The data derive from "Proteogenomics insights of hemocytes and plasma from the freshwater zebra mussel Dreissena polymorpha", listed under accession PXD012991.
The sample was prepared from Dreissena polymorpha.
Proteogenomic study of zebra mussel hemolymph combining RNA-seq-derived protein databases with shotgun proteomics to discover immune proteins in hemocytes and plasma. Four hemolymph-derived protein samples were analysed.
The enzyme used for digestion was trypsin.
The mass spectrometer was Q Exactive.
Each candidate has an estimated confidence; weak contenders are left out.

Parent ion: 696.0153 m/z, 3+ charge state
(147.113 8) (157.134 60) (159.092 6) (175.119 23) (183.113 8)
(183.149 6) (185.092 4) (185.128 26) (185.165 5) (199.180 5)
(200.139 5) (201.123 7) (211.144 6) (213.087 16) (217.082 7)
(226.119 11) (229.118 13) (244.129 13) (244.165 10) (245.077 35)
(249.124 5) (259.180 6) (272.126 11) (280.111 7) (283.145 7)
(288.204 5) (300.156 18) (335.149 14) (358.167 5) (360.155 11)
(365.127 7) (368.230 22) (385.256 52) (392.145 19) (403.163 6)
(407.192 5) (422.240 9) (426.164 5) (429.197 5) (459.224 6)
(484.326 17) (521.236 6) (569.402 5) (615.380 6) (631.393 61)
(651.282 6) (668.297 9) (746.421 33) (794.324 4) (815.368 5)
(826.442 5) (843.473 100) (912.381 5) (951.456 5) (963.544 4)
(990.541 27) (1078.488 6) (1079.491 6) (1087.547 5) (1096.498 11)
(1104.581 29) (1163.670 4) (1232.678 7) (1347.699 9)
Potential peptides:
1. ALDEFYDKNFPDFVPLR (prob. 0.99)
Modifications: none | Molecular formula: C99H140N22O28 | Monoisotopic mass: 2085.0207 Da | Precursor mass error: +1.6 ppm | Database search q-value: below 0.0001 | Protein: H(+)-transporting two-sector ATPase (DPMN_076051, A0A9D3YIE1) | Location: 465-481 | Precursor neutral mass: 2085.024 Da | Stretches of unproven order: A1-L2, F5-Y6
Annotated peaks: 175.119 -> y1; 288.204 -> y2; 385.256 -> y3; 484.326 -> y4; 631.393 -> y5; 746.421 -> y6; 843.473 -> y7; 422.240 -> y7 2+; 990.541 -> y8; 1104.581 -> y9; 1232.678 -> y10; 1347.699 -> y11; 951.456 -> y15 2+; 185.128 -> b2; 300.156 -> b3; 429.197 -> b4; 1096.498 -> b9; 368.230 -> y3-NH3; 826.442 -> y7-NH3; 1078.488 -> b9-H2O; 157.134 -> a2; 183.149 -> internal-PL-CO; 185.092 -> internal-PD-CO; 201.123 -> internal-LD-CO; 211.144 -> internal-PL; 213.087 -> internal-PD; 217.082 -> internal-DE-CO; 229.118 -> internal-LD; 244.129 -> internal-DK; 245.077 -> internal-DE; 360.155 -> internal-FPD; 392.145 -> internal-DEF; 407.192 -> internal-YDK; 426.164 -> internal-FYD; 459.224 -> internal-PDFV; 521.236 -> internal-YDKN; 1079.491 -> b9-H2O isotope